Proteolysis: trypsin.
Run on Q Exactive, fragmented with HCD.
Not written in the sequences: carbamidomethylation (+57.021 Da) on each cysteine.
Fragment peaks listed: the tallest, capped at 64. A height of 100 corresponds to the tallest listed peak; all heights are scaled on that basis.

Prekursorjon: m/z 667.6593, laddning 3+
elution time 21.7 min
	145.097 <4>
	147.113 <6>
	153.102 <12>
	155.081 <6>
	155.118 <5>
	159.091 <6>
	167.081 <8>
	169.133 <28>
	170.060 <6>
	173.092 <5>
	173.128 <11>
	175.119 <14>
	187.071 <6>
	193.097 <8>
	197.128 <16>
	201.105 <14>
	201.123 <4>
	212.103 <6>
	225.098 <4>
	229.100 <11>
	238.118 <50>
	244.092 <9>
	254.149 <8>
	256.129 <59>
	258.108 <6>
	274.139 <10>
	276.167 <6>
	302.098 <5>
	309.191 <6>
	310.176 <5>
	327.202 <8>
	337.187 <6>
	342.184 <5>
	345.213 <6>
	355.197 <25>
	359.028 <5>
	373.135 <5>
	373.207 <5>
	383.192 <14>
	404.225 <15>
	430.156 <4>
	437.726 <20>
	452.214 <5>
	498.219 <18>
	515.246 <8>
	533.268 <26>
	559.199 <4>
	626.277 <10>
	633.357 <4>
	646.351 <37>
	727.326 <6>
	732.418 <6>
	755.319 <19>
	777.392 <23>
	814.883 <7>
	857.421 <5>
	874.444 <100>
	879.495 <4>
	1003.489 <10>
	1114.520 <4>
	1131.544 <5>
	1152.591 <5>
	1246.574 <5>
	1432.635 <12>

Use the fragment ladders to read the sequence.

A precursor at m/z 667.6593 with charge 3+ means a neutral mass of 1999.956 Da.

y ladder, starting at 19.018 for water plus a proton, read from the C-terminus:
y1 175.119: +156.101 = R
y2 276.167: +101.048 = T
y3 404.225: +128.058 = Q
y4 533.268: +129.043 = E
y5 646.351: +113.083 = L/I
y6 777.392: +131.041 = M
y7 874.444: +97.052 = P
y8 1003.489: +129.045 = perhaps E
y9 1131.544: +128.055 = Q
y10 1246.574: +115.030 = D
y(n) 1432.635: +186.061 = a gap that may be W, or A + D, or E + G (this step gives no order)
From the final y ion to the whole peptide (MH+): 568.33 = a stretch that the mass alone does not identify

b ladder as read from the N-terminus, with a proton (1.007) as the base:
b2 173.092: +172.085 = a gap that may be A + T (this step gives no order)
b3 274.139: +101.047 = T
b4 373.207: +99.068 = V

Given the precursor mass, the b ion at 373.207 and the y ion at 1432.635 break bonds that are 196.13 apart: a gap that may be P + V (this step gives no order)

These steps get as far as [gap 172.085]TV[gap 196.13][gap 186.061]DQ[gap 129.045]PMLEQTR, leaving the gaps open. L stands for leucine or isoleucine, which have the same mass.

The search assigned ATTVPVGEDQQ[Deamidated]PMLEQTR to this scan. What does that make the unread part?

AT accounts for the 172.085 gap (calc. 172.085).
PV accounts for the 196.13 gap (calc. 196.121).
GE accounts for the 186.061 gap (calc. 186.064).
Q[Deamidated] accounts for the 129.045 gap (calc. 129.043).
The whole peptide comes to 1999.952 Da, against 1999.956 measured.

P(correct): 95%
Identified fragments: 145.097 is a(2), 155.081 is b(2)-H2O, 169.133 is int VP-CO, 173.092 is b(2), 173.128 is int TV-CO, 175.119 is y(1), 187.071 is int GE, 197.128 is int VP, 201.105 is int PM-CO, 201.123 is int TV, 229.100 is int PM, 244.092 is int DQ, 254.149 is int PVG, 256.129 is b(3)-H2O, 258.108 is int QQ[Deamidated], 274.139 is b(3), 276.167 is y(2), 302.098 is int GED, 342.184 is int PML, 345.213 is a(4), 355.197 is b(4)-H2O, 373.135 is int EDQ, 373.207 is b(4), 383.192 is int PVGE, 404.225 is y(3), 430.156 is int GEDQ, 437.726 is y(7)++, 498.219 is int PVGED, 533.268 is y(4), 626.277 is int PVGEDQ, 646.351 is y(5), 777.392 is y(6), 814.883 is y(14)++, 857.421 is y(7)-NH3, 874.444 is y(7), 1003.489 is y(8), 1114.520 is y(9)-NH3, 1131.544 is y(9), 1246.574 is y(10), 1432.635 is y(12)